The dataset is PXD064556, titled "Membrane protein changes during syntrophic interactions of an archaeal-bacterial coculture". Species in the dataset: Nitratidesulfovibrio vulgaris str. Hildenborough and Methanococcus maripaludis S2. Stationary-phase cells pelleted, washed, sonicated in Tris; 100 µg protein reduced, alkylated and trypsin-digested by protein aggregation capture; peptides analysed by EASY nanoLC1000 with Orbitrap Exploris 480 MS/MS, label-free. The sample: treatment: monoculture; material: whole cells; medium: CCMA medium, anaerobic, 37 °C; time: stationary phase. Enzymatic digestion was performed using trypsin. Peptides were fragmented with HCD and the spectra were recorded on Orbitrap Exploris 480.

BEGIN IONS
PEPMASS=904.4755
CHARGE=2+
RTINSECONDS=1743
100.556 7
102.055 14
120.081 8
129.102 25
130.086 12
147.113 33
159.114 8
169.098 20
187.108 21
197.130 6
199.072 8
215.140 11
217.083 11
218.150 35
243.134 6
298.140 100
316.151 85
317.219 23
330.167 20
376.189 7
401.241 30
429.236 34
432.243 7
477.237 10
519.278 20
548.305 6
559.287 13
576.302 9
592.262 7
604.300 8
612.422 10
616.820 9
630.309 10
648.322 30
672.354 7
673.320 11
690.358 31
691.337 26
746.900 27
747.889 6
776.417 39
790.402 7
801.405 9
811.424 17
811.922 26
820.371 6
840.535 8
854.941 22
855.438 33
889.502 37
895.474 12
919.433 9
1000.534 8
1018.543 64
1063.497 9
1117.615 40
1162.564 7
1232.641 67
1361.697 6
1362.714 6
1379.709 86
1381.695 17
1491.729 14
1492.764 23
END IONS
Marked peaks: 147.11 y1 +K, 218.15 y2 +A, 317.22 y3 +V, 432.24 y4 +D, 519.28 y5 +S, 648.32 y6 +E, 776.42 y7 +K, 889.50 y8 +L, 1018.54 y9 +E, 1117.62 y10 +V, 1232.64 y11 +D, 616.82 y11^2+, 1379.71 y12 +F, 690.36 y12^2+, 746.90 y13^2+ +I, 811.42 y14^2+ +E, 854.94 y15^2+ +S, 187.11 b2 +VS, 316.15 b3 +E, 429.24 b4 +I, 576.30 b5 +F, 691.34 b6 +D, 790.40 b7 +V, 1491.73 b13, 129.10 y1-18, 130.09 y1-17, 630.31 y6-18, 1000.53 y9-18, 1361.70 y12-18, 169.10 b2-18, 298.14 b3-18, 673.32 b6-18, 159.11 a2, 401.24 a4, 895.47 p-18^2+, 199.07 int(SE-18), 215.14 int(EI-28), 217.08 int(SE), 243.13 int(EI), 330.17 int(SEI), 376.19 int(IFD), 477.24 int(SEIF), 102.06 immonium E, 120.08 immonium F, 811.92 y14^2+ iso1, 855.44 y15^2+ iso1
Possible sequences:
1. VSEIFDVELKESDVAK | high
Monoisotopic mass: 1806.9251 Da
Error: +6.3 ppm
Backbone bonds with an ion: 15 of 15
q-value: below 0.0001
Observed mass: 1806.936 Da